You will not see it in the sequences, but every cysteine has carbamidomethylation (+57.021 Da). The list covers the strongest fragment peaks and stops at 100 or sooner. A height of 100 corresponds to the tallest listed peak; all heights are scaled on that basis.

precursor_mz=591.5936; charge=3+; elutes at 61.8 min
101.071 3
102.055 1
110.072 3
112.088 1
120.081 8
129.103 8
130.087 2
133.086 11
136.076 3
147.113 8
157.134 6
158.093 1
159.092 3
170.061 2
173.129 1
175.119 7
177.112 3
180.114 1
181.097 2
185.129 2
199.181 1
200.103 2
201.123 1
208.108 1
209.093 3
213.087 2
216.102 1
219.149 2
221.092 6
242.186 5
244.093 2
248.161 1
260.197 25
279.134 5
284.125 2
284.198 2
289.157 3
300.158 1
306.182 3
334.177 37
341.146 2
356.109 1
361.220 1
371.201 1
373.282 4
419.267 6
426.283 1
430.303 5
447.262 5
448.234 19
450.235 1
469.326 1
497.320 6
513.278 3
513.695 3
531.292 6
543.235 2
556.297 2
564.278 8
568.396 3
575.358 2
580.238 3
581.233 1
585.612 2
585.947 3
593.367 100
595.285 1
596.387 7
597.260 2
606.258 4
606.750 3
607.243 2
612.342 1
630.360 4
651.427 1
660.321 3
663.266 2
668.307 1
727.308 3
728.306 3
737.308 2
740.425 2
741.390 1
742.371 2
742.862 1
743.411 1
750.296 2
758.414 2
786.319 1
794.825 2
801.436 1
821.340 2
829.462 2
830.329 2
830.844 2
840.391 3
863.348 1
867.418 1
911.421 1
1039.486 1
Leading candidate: no peptide assigned

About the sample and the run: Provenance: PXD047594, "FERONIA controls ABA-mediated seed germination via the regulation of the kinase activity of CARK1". Species of origin: Arabidopsis thaliana. Sample details: material: immunoprecipitated protein; extract: immunoprecipitation, tryptic digest. Digestion of the proteins employed trypsin. Fragmentation by HCD; spectra measured on Q Exactive HF.